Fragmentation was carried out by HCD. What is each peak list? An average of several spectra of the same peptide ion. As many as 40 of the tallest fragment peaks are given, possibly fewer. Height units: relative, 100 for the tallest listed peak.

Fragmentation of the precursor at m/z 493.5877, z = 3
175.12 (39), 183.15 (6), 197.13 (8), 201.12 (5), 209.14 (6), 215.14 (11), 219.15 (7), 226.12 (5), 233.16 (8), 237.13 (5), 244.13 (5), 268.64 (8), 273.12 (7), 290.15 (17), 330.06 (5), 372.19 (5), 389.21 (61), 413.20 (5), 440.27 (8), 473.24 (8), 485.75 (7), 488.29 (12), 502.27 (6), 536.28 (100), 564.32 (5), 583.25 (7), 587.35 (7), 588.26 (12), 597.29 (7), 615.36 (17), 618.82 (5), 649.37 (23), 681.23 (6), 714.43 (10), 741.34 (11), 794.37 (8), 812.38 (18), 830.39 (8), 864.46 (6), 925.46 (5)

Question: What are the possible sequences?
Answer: EIDKESGALFVDR
Conf.: 0.99

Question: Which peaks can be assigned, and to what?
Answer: 175.12 is y1+, 215.14 is a2+, 244.13 is DK internal, 268.64 is y4++, 273.12 is y2-NH3+, 290.15 is y2+, 372.19 is y3-NH3+, 389.21 is y3+, 536.28 is y4+, 597.29 is b5-H2O+, 618.82 is y11++, 649.37 is y5+, 741.34 is b7-H2O+, 812.38 is b8-H2O+, 830.39 is b8+, 864.46 is y8+, 925.46 is b9-H2O+

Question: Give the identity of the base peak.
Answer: The signal at m/z 536.28 is annotated y4+: the last 4 residues (FVDR), charge 1+.

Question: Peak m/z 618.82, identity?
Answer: The peak at m/z 618.82 is y11++: the last 11 residues (DKESGALFVDR), charge 2+.